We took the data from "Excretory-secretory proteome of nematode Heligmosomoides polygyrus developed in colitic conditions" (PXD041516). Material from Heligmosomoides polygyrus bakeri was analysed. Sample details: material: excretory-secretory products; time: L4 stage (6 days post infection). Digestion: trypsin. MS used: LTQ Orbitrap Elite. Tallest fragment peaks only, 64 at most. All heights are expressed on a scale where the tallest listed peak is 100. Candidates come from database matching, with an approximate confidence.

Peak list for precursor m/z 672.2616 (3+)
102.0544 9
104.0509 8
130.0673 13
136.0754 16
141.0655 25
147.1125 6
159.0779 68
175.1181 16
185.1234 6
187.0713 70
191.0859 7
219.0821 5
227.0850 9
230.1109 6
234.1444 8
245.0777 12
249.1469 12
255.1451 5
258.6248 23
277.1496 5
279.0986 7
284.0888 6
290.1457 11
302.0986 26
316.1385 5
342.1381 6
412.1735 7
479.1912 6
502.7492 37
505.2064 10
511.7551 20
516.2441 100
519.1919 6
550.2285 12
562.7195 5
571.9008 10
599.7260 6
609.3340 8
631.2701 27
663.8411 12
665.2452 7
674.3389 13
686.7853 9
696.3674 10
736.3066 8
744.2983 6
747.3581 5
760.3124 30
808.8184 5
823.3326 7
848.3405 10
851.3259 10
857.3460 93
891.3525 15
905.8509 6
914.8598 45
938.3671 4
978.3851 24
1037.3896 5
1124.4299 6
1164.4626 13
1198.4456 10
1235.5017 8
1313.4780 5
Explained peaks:
175.1181,y1
290.1457,y2
516.2441,y4
258.6248,y4++
631.2701,y5
316.1385,y5++
760.3124,y6
891.3525,y7
978.3851,y8
1164.4626,y9
1235.5017,y10
686.7853,y11++
744.2983,y12++
808.8184,y13++
857.3460,y14++
571.9008,y14+++
914.8598,y15++
187.0713,b2
302.0986,b3
851.3259,b8
1037.3896,b9
1124.4299,b10
562.7195,b10++
848.3405,y14-H2O++
905.8509,y15-H2O++
284.0888,b3-H2O
159.0779,a2
191.0859,int. SM-CO
219.0821,int. SM
245.0777,int. ED
479.1912,int. PEDH
550.2285,int. PEDHA
736.3066,int. PEDHAW
102.0544,immonium E
104.0509,immonium M
Best match: GEDPEDHAWSMEDPEDR
Chance of being right: 99%
Modifications: none; Calculated monoisotopic mass: 2013.7647 Da; Matched intensity: 71%; Cleavages seen: 14 of 16; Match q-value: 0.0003; Observed mass: 2013.763 Da